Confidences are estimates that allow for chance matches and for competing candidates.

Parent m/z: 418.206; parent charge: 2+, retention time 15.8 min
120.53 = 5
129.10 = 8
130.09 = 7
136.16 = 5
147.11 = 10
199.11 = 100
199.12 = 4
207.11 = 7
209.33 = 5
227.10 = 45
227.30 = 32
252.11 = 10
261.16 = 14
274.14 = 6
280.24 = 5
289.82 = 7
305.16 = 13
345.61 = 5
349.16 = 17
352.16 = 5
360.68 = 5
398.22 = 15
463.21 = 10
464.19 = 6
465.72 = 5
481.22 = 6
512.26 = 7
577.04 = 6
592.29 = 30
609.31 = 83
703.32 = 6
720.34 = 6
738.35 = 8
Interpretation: PEPNHNK - 99%
PTMs: none; Formula: C35H54N12O12; Theoretical neutral mass: 834.3984 Da; Cleavages seen: 6 of 6; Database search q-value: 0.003; Measured neutral mass: 834.397 Da; Cleavage: one end was not made by the enzyme; Residues whose order the peaks leave open: none
Peak labels:
m/z 147.11: y(1)
m/z 261.16: y(2)
m/z 398.22: y(3)
m/z 512.26: y(4)
m/z 609.31: y(5)
m/z 305.16: y(5)++
m/z 738.35: y(6)
m/z 227.10: b(2)
m/z 129.10: y(1)-H2O
m/z 130.09: y(1)-NH3
m/z 592.29: y(5)-NH3
m/z 720.34: y(6)-H2O
m/z 360.68: y(6)-H2O++
m/z 199.11: a(2)
m/z 252.11: int(NH)
m/z 349.16: int(PNH)
m/z 463.21: int(PNHN)

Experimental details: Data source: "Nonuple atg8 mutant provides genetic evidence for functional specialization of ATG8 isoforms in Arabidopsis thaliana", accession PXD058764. The sample derives from Arabidopsis thaliana. Experimental condition: strain: Col-0; material: seedlings, 7-day-old; extract: streptavidin pull-down of biotinylated proteins, on-bead trypsin digest. Digest: trypsin. How were the spectra acquired? On Orbitrap Exploris 480, using HCD.